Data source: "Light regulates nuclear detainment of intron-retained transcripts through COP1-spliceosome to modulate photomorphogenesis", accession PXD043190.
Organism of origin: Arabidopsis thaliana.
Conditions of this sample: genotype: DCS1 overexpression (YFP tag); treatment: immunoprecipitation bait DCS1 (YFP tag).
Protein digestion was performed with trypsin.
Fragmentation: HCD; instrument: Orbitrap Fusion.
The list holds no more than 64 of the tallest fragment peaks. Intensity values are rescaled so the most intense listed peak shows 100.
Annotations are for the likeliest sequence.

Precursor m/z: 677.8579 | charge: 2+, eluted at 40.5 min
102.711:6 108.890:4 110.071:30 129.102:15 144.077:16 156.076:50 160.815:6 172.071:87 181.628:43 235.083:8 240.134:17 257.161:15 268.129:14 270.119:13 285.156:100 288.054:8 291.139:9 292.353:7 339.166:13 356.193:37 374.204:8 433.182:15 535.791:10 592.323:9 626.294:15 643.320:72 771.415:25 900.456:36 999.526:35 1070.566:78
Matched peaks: 156.076 y1 +H, 270.119 y2 +N, 433.182 y3 +Y, 643.320 y5 +PI, 771.415 y6 +K, 900.456 y7 +E, 999.526 y8 +V, 1070.566 y9 +A, 535.791 y9++, 592.323 y10++ +I, 172.071 b2 +NG, 285.156 b3 +I, 356.193 b4 +A, 626.294 y5-NH3, 268.129 b3-NH3, 339.166 b4-NH3, 144.077 a2, 257.161 a3, 374.204 internal PIY, 110.071 H immonium
Possible sequences:
#1 NGIAVEKPIYNH: near certain
PTMs: none | Chemical formula: C61H95N17O18 | Theoretical neutral mass: 1353.7041 Da | Mass error: -2.1 ppm | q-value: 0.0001 | Observed mass: 1353.701 Da | Peptide ends: one end was not made by the enzyme | Order taken from the database: N1-G2, P8-I9